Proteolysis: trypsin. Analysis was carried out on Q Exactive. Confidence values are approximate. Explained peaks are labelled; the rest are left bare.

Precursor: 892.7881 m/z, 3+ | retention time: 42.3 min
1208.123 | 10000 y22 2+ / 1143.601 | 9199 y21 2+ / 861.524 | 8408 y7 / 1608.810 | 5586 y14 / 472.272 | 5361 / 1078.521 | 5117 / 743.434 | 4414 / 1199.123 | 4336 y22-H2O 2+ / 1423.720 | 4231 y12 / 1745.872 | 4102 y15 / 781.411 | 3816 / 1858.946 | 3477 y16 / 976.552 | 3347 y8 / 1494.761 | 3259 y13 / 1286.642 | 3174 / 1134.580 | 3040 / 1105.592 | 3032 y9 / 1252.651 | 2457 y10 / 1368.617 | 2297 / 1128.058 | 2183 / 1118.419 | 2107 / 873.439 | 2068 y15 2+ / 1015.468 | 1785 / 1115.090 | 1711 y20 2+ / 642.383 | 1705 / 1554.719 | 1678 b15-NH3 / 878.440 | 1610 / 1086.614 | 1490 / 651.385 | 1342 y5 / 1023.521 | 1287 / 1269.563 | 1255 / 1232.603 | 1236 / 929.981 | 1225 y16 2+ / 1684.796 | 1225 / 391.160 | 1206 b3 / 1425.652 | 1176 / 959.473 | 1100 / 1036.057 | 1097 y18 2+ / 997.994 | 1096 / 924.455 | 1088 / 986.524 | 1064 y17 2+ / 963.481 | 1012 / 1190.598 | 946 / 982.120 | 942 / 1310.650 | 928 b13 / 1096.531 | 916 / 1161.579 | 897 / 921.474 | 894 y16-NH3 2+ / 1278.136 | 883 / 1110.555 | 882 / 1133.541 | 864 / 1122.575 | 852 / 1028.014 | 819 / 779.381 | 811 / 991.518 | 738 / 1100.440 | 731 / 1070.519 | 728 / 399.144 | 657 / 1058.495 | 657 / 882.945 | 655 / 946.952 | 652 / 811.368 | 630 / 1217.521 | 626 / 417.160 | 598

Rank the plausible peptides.
NFEGGTVILHNAGNFEDPLSLYLR
How sure: 0.99
Alternative assignments: none in contention

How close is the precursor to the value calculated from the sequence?
The theoretical value, m/z 892.7854, yields a relative error of +3.0 ppm.

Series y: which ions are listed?
y5, y7, y8, y9, y10, y12, y13, y14, y15, y16, y17, y18, y20, y21 and y22.

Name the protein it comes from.
T6K12.12 protein (T6K12.12, Q9M8Y2), residues 353 to 376 (not unique: other genes encoding it, 3).

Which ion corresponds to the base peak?
What appears at m/z 1208.123 is y22 2+, namely the last 22 residues (EGGTVILHNAGNFEDPLSLYLR), charge 2+.